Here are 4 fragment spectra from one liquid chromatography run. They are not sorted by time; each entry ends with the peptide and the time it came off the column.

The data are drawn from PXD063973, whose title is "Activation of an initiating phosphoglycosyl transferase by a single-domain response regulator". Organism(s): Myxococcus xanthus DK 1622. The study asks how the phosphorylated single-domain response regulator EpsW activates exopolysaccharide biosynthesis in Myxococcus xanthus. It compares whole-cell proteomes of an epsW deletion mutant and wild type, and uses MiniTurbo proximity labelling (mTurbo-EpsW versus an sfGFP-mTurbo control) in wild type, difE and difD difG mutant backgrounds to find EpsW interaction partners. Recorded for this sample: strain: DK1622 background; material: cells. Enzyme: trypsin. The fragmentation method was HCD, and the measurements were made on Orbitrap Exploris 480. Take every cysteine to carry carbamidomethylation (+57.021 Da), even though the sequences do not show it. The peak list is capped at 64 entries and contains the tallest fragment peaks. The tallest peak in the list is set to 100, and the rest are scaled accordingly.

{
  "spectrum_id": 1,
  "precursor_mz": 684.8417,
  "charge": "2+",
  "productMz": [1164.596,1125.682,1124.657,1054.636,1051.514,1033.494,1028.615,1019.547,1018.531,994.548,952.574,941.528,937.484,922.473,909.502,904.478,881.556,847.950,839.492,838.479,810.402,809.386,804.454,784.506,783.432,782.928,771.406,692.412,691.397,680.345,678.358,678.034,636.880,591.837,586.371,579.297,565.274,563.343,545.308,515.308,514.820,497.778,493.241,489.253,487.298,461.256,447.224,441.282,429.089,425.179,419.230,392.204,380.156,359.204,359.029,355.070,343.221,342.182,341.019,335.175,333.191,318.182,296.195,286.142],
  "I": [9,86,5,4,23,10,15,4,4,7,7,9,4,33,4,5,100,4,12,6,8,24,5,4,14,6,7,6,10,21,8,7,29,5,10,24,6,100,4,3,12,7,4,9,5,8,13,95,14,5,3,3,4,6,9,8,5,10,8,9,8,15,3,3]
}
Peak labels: 318.182 b3 | 335.175 y3 | 419.230 a4 | 447.224 b4 | 579.297 y5 | 680.345 y6 | 809.386 y7 | 922.473 y8 | 1033.494 y9-H2O | 1051.514 y9 | 1164.596 y10
ID: GFLELETPFMGK, good, 90%
Eluted at 34.9 min

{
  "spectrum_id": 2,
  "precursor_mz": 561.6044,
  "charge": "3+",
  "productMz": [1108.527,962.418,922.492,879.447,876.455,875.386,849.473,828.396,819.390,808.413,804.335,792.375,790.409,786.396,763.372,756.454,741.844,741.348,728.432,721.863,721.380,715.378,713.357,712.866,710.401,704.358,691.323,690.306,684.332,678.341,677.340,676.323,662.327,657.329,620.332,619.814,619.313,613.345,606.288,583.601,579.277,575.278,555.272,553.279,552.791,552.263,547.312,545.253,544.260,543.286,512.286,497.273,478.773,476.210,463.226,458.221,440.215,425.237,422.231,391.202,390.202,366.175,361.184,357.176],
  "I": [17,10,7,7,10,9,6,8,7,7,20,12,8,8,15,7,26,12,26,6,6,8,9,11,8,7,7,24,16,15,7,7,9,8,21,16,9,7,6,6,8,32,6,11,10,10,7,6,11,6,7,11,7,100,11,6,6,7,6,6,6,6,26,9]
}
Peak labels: 361.184 y3 | 476.210 y4 | 575.278 y5 | 690.306 y6 | 704.358 b6-NH3 | 721.380 b6 | 790.409 b7-H2O | 808.413 b7 | 875.386 y8 | 879.447 b8 | 962.418 y9 | 1108.527 b10
ID: TKYNLTSANDVN(deam)GER, firm, 99%
Eluted at 13.4 min

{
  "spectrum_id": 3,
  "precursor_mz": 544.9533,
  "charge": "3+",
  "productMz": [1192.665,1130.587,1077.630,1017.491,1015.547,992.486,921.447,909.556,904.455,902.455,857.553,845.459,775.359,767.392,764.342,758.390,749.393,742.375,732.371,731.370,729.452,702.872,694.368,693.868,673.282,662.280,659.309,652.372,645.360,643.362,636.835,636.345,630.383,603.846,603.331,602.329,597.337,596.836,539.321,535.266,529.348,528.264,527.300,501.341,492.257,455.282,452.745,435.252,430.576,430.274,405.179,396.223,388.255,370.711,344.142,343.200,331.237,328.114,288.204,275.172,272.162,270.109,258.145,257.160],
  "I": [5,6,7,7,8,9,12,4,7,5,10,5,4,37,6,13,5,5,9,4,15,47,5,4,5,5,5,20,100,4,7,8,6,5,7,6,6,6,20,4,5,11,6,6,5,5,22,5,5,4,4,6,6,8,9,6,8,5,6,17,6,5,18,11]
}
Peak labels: 257.160 y2-H2O | 258.145 y2-NH3 | 270.109 int. PDG | 275.172 y2 | 328.114 int. DPD | 344.142 b3 | 388.255 y3 | 430.576 y11³⁺ | 501.341 y4 | 539.321 y9²⁺ | 596.836 y10²⁺ | 597.337 y10²⁺ isotope | 630.383 y5 | 645.360 y11²⁺ | 693.868 y12-H2O²⁺ | 694.368 y12-H2O²⁺ isotope | 702.872 y12²⁺ | 729.452 y6 | 758.390 y13-H2O²⁺ | 767.392 y13²⁺ | 857.553 y7 | 1077.630 y9 | 1192.665 y10
ID: VEDPDGYKVELIQK, firm, 99%
Eluted at 20.0 min

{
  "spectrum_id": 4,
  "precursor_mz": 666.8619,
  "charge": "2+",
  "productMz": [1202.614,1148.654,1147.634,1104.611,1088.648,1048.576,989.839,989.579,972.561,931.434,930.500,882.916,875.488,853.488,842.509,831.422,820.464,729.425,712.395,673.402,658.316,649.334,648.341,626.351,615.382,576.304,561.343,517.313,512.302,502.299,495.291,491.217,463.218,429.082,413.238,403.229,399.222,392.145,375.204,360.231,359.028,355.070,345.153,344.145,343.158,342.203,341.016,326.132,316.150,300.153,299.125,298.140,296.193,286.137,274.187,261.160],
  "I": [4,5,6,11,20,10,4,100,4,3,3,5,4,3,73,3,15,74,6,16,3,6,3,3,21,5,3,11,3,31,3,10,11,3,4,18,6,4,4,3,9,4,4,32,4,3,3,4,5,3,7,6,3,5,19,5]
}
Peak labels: 261.160 int. FL | 274.187 y2 | 316.150 a3 | 326.132 b3-H2O | 342.203 int. IVE | 344.145 b3 | 375.204 int. FLN | 403.229 y3 | 463.218 a4 | 491.217 b4 | 495.291 y8²⁺ | 502.299 y4 | 615.382 y5 | 712.395 y6-NH3 | 729.425 y6 | 831.422 b7 | 842.509 y7 | 930.500 b8 | 972.561 y8-NH3 | 989.579 y8 | 1088.648 y9
ID: N(deam)EVFLNIVEVR, firm, 98%
Eluted at 35.9 min